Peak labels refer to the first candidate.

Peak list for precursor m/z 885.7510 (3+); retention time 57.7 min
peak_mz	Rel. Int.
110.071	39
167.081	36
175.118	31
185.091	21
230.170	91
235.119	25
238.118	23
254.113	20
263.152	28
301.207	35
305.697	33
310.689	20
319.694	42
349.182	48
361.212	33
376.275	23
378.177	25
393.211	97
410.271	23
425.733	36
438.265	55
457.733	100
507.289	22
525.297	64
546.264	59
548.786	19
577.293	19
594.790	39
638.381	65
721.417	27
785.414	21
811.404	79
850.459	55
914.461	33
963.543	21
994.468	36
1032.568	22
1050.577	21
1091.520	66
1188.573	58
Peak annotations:
* 110.071 = Imm-H
* 167.081 = int SP-H2O
* 175.118 = y1
* 185.091 = int SP
* 230.170 = cleaved tag
* 235.119 = int PH
* 263.152 = b3²⁺
* 301.207 = b1
* 310.689 = b4-H2O²⁺
* 319.694 = b4²⁺
* 349.182 = y3
* 393.211 = b5²⁺
* 410.271 = a2
* 438.265 = b2
* 457.733 = b6²⁺
* 507.289 = b3-H2O
* 525.297 = b3
* 546.264 = y11-H3PO4²⁺
* 548.786 = b8-H2O²⁺
* 577.293 = y5
* 594.790 = y12-H3PO4²⁺
* 638.381 = b4
* 721.417 = b5-CH4SO
* 785.414 = b5
* 811.404 = y7
* 850.459 = b6-CH4SO
* 914.461 = b6
* 963.543 = b7-CH4SO
* 994.468 = y10-H3PO4
* 1050.577 = b8-CH4SO
* 1091.520 = y11-H3PO4
* 1188.573 = y12-H3PO4
Matches:
- (+229.16)-AHSLM(+15.99)ELSPSAPPGGS(+79.97)PHLDSSR	very strong, 99%
Modifications: a TMT 6/10/11-plex tag on the N-terminus, oxidation on M5 and phosphorylation on S16 | Calculated mass: 2654.2363 Da | Precursor mass error: -1.9 ppm | Bond coverage: 10 of 22 | Protein's organism: Homo sapiens | Residues the ladder does not order: L7-S16, P17-H18, L19-D20

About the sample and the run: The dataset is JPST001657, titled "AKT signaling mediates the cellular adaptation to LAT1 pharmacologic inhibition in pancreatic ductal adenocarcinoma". This one is from Homo sapiens. Protease used: trypsin. Spectra were acquired on Q Exactive.